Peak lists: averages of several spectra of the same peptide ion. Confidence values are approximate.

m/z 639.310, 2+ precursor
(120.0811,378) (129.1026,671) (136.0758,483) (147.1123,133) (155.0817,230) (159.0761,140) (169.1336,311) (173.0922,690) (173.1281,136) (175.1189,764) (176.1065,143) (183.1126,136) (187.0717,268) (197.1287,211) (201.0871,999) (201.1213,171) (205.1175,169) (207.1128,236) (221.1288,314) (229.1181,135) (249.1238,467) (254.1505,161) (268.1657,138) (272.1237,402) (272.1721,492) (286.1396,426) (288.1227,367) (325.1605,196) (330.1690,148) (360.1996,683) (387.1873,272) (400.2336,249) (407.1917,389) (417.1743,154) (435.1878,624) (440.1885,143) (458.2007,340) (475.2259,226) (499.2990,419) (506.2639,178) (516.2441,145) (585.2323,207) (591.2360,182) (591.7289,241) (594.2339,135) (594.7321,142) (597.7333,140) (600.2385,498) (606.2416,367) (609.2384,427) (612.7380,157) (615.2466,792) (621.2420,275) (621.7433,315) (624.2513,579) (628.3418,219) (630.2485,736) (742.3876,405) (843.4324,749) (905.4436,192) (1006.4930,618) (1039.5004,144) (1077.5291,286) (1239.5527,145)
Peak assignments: 136.0758 = imm. Y, 173.0922 = a2, 175.1189 = y1, 201.0871 = b2, 272.1237 = b3, 272.1721 = y2, 400.2336 = y3, 407.1917 = a4, 417.1743 = b4-H2O, 435.1878 = b4, 499.2990 = y4, 628.3418 = y5, 742.3876 = y6, 843.4324 = y7, 1006.4930 = y8, 1077.5291 = y9
Matches:
1) AEAYTNEVQPR, 0.99
Calculated mass: 1276.6048 Da
Share of listed intensity explained: 37%
From protein: Modulator of FtsH protease HflK (hflK, P0ABC7)
Location: 268-278
Species: Escherichia coli
Stretches of unproven order: A1-E2

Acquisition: Sample origin: Escherichia coli. Fragmentation by HCD.